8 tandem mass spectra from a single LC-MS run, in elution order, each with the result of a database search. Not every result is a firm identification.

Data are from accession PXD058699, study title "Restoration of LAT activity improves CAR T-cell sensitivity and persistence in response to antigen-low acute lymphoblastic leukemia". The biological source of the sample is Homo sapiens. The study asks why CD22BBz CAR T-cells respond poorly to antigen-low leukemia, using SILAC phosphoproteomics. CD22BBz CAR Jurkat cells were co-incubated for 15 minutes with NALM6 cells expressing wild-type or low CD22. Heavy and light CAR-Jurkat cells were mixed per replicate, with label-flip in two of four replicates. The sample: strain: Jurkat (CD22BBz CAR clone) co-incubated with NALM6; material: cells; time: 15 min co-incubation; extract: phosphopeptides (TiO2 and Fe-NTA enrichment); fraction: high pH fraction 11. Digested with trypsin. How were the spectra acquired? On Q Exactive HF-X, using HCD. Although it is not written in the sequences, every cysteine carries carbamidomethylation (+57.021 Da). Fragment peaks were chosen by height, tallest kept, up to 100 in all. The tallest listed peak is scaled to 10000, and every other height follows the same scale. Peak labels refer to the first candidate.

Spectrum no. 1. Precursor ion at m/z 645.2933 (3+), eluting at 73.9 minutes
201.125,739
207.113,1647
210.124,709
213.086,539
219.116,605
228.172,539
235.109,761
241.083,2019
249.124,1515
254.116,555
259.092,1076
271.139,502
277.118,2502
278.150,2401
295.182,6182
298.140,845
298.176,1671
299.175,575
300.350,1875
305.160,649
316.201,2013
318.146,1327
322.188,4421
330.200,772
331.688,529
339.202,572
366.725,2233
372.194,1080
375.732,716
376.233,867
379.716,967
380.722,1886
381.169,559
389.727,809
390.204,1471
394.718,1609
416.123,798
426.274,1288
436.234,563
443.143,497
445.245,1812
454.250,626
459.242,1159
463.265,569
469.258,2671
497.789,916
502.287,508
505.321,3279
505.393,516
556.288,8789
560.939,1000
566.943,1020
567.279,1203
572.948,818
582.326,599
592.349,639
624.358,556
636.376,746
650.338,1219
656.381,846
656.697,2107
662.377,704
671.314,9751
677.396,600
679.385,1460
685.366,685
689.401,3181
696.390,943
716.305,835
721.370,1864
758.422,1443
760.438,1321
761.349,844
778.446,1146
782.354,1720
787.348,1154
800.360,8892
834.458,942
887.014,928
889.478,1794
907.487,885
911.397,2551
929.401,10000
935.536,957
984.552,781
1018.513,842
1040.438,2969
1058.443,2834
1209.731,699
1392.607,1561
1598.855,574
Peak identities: int. SF-CO at 207.113; int. VK at 228.172; int. SF at 235.109; int. EE-H2O at 241.083; int. EE at 259.092; b3 at 298.176; y2-NH3 at 305.160; y2 at 322.188; b8-H3PO4^2 at 389.727; b4 at 426.274; b9-H3PO4^2 at 454.250; y3 at 469.258; y4 at 556.288; b6-H3PO4 at 592.349; y5 at 671.314; b7-H3PO4 at 679.385; b8-H3PO4 at 778.446; y6-H2O at 782.354; y6 at 800.360; b9-H3PO4 at 907.487; y7-H2O at 911.397; y7 at 929.401; y8-H2O at 1040.438; y8 at 1058.443
Matches:
- TPVKPS[+79.9663]SVEEEDSFFR - tentative
- TPVKPSS[+79.9663]VEEEDSFFR - tentative
- T[+79.9663]PVKPSSVEEEDSFFR - speculative
From protein: AF4/FMR2 family member 4 (AFF4, Q9UHB7)
Precursor neutral mass: 1932.858 Da

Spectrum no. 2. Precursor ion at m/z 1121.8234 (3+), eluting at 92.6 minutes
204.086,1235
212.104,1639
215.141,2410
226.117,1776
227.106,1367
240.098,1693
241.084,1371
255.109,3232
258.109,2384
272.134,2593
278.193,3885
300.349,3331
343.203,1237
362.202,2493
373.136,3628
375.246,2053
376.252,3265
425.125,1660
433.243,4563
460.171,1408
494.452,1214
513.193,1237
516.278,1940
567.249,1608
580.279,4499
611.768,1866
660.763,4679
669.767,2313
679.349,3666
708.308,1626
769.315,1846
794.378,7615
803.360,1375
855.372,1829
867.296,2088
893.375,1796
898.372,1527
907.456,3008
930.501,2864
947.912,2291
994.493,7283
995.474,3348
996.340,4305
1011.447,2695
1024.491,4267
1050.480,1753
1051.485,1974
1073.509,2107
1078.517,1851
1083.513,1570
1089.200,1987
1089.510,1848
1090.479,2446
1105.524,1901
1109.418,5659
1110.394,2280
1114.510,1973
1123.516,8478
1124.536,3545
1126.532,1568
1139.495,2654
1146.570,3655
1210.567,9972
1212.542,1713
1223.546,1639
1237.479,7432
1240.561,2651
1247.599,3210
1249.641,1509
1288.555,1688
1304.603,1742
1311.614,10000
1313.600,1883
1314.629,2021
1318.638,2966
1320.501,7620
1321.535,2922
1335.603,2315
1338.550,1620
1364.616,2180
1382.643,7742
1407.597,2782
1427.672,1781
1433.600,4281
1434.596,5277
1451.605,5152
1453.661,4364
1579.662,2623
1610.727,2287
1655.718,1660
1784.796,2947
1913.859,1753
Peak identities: int. TI at 215.141; int. QE-H2O at 240.098; b2-NH3 at 255.109; int. QE at 258.109; b2 at 272.134; y3 at 362.202; int. QED at 373.136; y4 at 433.243; int. QEDS at 460.171; y5-CH4SO at 516.278; b5-H3PO4 at 567.249; y5 at 580.279; b11-H2O^2 at 660.763; b11^2 at 669.767; y6 at 679.349; b7-H3PO4 at 769.315; y7 at 794.378; b7 at 867.296; b8-H3PO4 at 898.372; y8 at 907.456; y18-H2O^2 at 947.912; y9 at 994.493; b8 at 996.340; b9-H3PO4 at 1011.447; y10-H2O at 1105.524; b9 at 1109.418; y10 at 1123.516; b10-H3PO4 at 1139.495; y11-CH4SO at 1146.570; y11 at 1210.567; b10 at 1237.479; b11-H3PO4 at 1240.561; y12 at 1311.614; b11-H2O at 1320.501; y13-H2O at 1364.616; y13 at 1382.643; b12-H2O at 1433.600; b12-NH3 at 1434.596; b12 at 1451.605; y14 at 1453.661; b13 at 1579.662; b14-H3PO4 at 1610.727; y16 at 1655.718; y17 at 1784.796
Matches:
- DRPS[+79.9663]ESDELQTIQEDSAATSESLDVM[+15.9949]ASQK - fair
- DRPSES[+79.9663]DELQTIQEDSAATSESLDVM[+15.9949]ASQK - speculative
From protein: Myelin basic protein (MBP, P02686)
Precursor neutral mass: 3362.448 Da

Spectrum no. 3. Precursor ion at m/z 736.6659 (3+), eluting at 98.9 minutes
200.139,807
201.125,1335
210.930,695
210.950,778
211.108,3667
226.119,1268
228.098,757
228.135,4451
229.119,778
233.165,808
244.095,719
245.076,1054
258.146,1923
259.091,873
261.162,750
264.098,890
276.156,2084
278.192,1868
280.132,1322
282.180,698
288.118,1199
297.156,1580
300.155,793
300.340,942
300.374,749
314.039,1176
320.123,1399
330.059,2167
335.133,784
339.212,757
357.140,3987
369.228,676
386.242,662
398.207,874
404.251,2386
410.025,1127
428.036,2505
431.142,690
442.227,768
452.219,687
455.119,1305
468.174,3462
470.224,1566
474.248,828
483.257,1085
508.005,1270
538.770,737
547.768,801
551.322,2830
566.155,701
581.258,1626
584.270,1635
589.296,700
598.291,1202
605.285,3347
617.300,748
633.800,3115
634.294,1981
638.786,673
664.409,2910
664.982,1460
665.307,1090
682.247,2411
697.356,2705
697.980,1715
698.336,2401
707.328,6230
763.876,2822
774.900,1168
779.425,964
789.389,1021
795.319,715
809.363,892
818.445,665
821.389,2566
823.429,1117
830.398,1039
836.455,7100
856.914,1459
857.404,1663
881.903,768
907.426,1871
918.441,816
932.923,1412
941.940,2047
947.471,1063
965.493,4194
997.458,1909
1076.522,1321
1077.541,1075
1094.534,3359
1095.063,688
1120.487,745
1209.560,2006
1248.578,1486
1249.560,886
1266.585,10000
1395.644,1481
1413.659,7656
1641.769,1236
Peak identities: a2 at 200.139; int. DI-CO at 201.125; b2-NH3 at 211.108; b2 at 228.135; int. DI at 229.119; int. IF-CO at 233.165; int. DE at 245.076; y2-H2O at 258.146; int. EE at 259.091; int. IF at 261.162; y2 at 276.156; int. TAD at 288.118; b3-H3PO4 at 297.156; int. ADI at 300.155; int. FGD at 320.123; y3-H2O at 386.242; b4-H3PO4 at 398.207; y3 at 404.251; int. GDEE at 431.142; int. S[+79.9663]TAD at 455.119; y8-H2O^2 at 474.248; y8^2 at 483.257; y9-H2O^2 at 538.770; y9^2 at 547.768; y4 at 551.322; b6-H3PO4 at 584.270; y10^2 at 605.285; y11^2 at 633.800; y5 at 664.409; b6 at 682.247; b7-H3PO4 at 697.356; y12-H2O^2 at 698.336; y12^2 at 707.328; y13^2 at 763.876; y6 at 779.425; b7 at 795.319; y7-H2O at 818.445; y14^2 at 821.389; y7 at 836.455; y15^2 at 856.914; y16^2 at 907.426; y17-H3PO4^2 at 941.940; y8-H2O at 947.471; y8 at 965.493; y9-H2O at 1076.522; y9 at 1094.534; y10 at 1209.560; y11-H2O at 1248.578; y11-NH3 at 1249.560; y11 at 1266.585; y12-H2O at 1395.644; y12 at 1413.659; y14 at 1641.769
Matches:
- VQS[+79.9663]TADIFGDEEGDLFKEK - good
Monoisotopic mass: 2206.9671 Da
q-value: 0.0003
Precursor neutral mass: 2206.976 Da

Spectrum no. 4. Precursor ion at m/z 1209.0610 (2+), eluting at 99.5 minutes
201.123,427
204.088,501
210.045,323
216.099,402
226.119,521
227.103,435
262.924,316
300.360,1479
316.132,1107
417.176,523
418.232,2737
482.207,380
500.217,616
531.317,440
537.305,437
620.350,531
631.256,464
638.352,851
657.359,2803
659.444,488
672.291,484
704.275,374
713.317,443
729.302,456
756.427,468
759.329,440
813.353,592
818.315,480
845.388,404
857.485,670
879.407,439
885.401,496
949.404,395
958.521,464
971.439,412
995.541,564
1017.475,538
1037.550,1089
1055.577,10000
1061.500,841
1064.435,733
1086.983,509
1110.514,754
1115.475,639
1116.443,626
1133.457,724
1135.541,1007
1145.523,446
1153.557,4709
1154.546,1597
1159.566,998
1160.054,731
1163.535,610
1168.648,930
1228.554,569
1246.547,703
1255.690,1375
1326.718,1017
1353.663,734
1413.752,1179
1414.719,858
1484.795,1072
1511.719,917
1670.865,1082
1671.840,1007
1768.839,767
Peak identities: int. SI at 201.123; b2 at 316.132; b3 at 417.176; y4 at 418.232; b4-H2O at 500.217; y5 at 531.317; b5-H2O at 631.256; y7-H3PO4 at 657.359; y8-H3PO4 at 756.427; y9-H3PO4 at 857.485; y10-H3PO4 at 958.521; y11-H3PO4 at 1055.577; b10 at 1064.435; b11-H2O at 1133.457; y11-H2O at 1135.541; y11 at 1153.557; precursor-H3PO4^2 at 1160.054; y12-H3PO4 at 1168.648; b12-H2O at 1246.547; y13-H3PO4 at 1255.690; y14-H3PO4 at 1326.718; y13 at 1353.663; y15-H3PO4 at 1413.752; y16-H3PO4 at 1484.795; y15 at 1511.719; y18-H3PO4 at 1670.865; y18 at 1768.839
Matches:
- WETTMGEASASIPTTVGS[+79.9663]LPSSK - firm
Monoisotopic mass: 2416.0869 Da
From protein: Hamartin (TSC1, Q92574)
Precursor neutral mass: 2416.107 Da

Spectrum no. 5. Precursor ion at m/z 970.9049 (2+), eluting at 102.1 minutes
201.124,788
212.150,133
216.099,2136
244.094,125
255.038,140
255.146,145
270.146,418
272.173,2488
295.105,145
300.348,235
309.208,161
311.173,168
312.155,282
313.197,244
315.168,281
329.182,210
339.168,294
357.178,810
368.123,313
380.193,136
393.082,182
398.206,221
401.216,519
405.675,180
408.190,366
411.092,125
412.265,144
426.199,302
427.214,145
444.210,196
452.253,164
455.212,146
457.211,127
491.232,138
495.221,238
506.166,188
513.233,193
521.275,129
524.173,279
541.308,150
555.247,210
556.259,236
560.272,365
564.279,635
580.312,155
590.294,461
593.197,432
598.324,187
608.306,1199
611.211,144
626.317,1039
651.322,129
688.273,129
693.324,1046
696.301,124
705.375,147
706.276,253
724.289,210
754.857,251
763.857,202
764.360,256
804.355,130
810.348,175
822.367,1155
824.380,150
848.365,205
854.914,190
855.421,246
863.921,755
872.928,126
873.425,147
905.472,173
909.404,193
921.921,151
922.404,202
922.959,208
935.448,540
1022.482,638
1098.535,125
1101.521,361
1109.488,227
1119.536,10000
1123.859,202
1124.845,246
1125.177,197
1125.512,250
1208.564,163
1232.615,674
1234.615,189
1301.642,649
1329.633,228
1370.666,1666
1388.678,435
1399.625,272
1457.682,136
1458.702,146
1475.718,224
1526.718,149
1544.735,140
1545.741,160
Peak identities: b2 at 201.124; int. S[+79.9663]S at 255.038; y2-NH3 at 255.146; b3-H3PO4 at 270.146; y2 at 272.173; b4-H3PO4 at 357.178; b3 at 368.123; y3 at 401.216; b5-H3PO4 at 444.210; b5-H2O at 524.173; y9^2 at 560.272; y4 at 564.279; y10-NH3^2 at 608.306; b6-H3PO4 at 611.211; y11-H3PO4^2 at 651.322; y5 at 693.324; b7-H3PO4 at 724.289; y6-H2O at 804.355; y6 at 822.367; precursor-H3PO4^2 at 921.921; y7 at 935.448; y8 at 1022.482; y9-H2O at 1101.521; y9 at 1119.536; y10 at 1232.615; y11-H3PO4 at 1301.642; y12-H3PO4 at 1388.678; y11 at 1399.625; y13-H3PO4 at 1475.718
Matches:
- TVS[+79.9663]SSS[+79.9663]LPSLEEYEPR - good
Monoisotopic mass: 1939.7853 Da
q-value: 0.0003
From protein: Probable helicase with zinc finger domain (HELZ, P42694)
Precursor neutral mass: 1939.795 Da

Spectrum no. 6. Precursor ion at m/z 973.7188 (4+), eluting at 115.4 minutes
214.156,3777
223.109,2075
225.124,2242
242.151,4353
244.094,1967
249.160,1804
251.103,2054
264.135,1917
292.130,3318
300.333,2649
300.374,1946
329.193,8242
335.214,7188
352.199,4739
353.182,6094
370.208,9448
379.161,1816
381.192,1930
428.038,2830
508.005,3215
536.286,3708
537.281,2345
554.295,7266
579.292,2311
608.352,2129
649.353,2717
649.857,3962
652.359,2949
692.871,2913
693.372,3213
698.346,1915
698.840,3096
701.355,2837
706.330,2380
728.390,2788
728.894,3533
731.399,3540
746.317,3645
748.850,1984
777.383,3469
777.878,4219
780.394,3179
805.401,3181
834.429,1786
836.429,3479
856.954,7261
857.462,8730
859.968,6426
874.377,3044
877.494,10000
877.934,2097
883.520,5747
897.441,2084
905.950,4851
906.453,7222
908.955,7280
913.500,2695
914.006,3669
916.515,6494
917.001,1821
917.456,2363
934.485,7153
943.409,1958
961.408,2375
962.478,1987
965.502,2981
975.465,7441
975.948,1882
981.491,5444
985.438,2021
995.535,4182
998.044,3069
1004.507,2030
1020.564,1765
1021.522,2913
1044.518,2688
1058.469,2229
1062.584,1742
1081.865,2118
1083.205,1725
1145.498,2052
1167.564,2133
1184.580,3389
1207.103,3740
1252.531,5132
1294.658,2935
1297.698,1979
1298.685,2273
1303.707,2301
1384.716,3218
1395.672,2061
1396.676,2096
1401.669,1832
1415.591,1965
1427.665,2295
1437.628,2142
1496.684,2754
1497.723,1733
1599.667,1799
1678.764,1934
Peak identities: a2 at 214.156; b2-NH3 at 225.124; b2 at 242.151; y3 at 329.193; b3-H2O at 352.199; b3-NH3 at 353.182; b3 at 370.208; int. QSY at 379.161; int. PPW at 381.192; b5-H2O at 536.286; b5 at 554.295; y6-H3PO4 at 608.352; y13-H3PO4^2 at 649.353; y13-H3PO4^2 M+1 at 649.857; y14-H3PO4^2 at 692.871; y14-H3PO4^2 M+1 at 693.372; y13^2 at 698.346; y6 at 706.330; y15-H3PO4^2 at 728.390; y15-H3PO4^2 M+1 at 728.894; int. PPWSYD at 746.317; y15^2 at 777.383; y15^2 M+1 at 777.878; y18-H3PO4^2 at 856.954; y18-H3PO4^2 M+1 at 857.462; y9-H3PO4 at 877.494; y18-NH3^2 at 897.441; y18^2 at 905.950; y18^2 M+1 at 906.453; y19-H3PO4^2 at 913.500; y19-H3PO4^2 M+1 at 914.006; b8-NH3 at 917.456; b8 at 934.485; y19^2 at 962.478; y9 at 975.465; b9 at 1021.522; b10-NH3 at 1167.564; b10 at 1184.580; y13-H3PO4 at 1297.698; y14-H3PO4 at 1384.716; y13 at 1395.672; y13 M+1 at 1396.676; b12 at 1427.665; b13-H2O at 1496.684
Matches:
- QIQPSPPWSYDQSYQYLGSIASPSVHPATPIS[+79.9663]PGR - good
Monoisotopic mass: 3890.8305 Da
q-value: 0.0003
From protein: Runt-related transcription factor 1 (RUNX1, Q01196)
Precursor neutral mass: 3890.846 Da

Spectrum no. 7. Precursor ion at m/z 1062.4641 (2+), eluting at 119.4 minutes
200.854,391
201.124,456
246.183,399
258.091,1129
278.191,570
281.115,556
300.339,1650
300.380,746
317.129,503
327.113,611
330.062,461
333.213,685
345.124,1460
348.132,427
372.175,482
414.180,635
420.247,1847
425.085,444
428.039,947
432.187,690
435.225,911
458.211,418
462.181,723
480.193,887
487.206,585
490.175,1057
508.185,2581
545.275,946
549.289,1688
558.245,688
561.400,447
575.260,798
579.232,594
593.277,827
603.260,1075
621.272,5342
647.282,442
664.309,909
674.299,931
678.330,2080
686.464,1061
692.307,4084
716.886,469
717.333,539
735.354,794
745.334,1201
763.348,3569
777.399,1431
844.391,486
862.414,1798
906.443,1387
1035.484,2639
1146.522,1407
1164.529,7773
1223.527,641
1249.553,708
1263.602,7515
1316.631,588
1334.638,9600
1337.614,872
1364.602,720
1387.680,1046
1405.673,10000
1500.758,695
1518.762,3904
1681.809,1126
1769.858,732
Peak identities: y2 at 246.183; b3-H3PO4 at 258.091; y3 at 333.213; b4-H3PO4 at 345.124; y4 at 420.247; b4-H2O at 425.085; int. SYLA at 435.225; int. VEEE at 487.206; b5-H3PO4 at 508.185; y5 at 549.289; b6-H3PO4 at 621.272; y6 at 678.330; b7-H3PO4 at 692.307; b8-H3PO4 at 763.348; y7 at 777.399; b9-H3PO4 at 862.414; y8 at 906.443; y9 at 1035.484; y10-H2O at 1146.522; y10 at 1164.529; b12-H3PO4 at 1249.553; y11 at 1263.602; y12-H2O at 1316.631; y12 at 1334.638; y13-H2O at 1387.680; y13 at 1405.673; y14-H2O at 1500.758; y14 at 1518.762; y15 at 1681.809
Matches:
- GS[+79.9663]MSYLAAVEEEVEESSVK - fair
- GSMS[+79.9663]YLAAVEEEVEESSVK - speculative
From protein: Nesprin-2 (SYNE2, Q8WXH0)
Precursor neutral mass: 2122.914 Da

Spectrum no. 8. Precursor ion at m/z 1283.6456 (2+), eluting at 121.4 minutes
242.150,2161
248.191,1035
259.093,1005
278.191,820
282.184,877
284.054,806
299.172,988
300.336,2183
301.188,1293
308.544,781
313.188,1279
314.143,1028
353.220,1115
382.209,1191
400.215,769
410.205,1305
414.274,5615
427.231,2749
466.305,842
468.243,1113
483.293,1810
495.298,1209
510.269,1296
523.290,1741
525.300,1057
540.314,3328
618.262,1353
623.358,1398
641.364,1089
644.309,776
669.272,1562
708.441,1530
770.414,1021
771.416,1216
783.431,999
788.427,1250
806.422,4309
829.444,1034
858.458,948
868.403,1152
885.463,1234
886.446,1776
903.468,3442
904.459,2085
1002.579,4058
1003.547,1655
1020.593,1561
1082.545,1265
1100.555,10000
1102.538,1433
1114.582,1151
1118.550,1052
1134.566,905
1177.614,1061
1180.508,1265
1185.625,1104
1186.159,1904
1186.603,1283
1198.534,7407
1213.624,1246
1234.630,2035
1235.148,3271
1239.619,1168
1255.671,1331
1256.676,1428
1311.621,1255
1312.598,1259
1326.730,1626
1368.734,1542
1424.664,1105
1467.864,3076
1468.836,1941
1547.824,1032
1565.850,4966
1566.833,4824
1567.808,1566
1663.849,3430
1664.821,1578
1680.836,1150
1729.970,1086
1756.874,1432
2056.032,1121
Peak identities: b2 at 242.150; int. ANL at 299.172; b3 at 313.188; int. PAAL at 353.220; b4-NH3 at 410.205; y4 at 414.274; b4 at 427.231; int. PAALL at 466.305; y5-H3PO4 at 483.293; b5-NH3 at 523.290; b5 at 540.314; b6-H2O at 623.358; b6 at 641.364; y7-H3PO4 at 708.441; b7-H2O at 770.414; b7-NH3 at 771.416; y16-H3PO4^2 at 783.431; b7 at 788.427; y7 at 806.422; b8-H2O at 885.463; b8-NH3 at 886.446; b8 at 903.468; y11-H3PO4 at 1100.555; y21-H2O^2 at 1118.550; y11-H2O at 1180.508; y11 at 1198.534; y12-H3PO4 at 1213.624; b12 at 1255.671; b12 M+1 at 1256.676; y12 at 1311.621; y13-H3PO4 at 1326.730; b13 at 1368.734; y16-H3PO4 at 1565.850; y16 at 1663.849
Matches:
- LQANLTFDPAALLPGAS[+79.9663]PKS[+79.9663]PGLK - firm
Monoisotopic mass: 2565.2645 Da
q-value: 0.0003
From protein: CapZ-interacting protein (RCSD1, Q6JBY9)
Precursor neutral mass: 2565.277 Da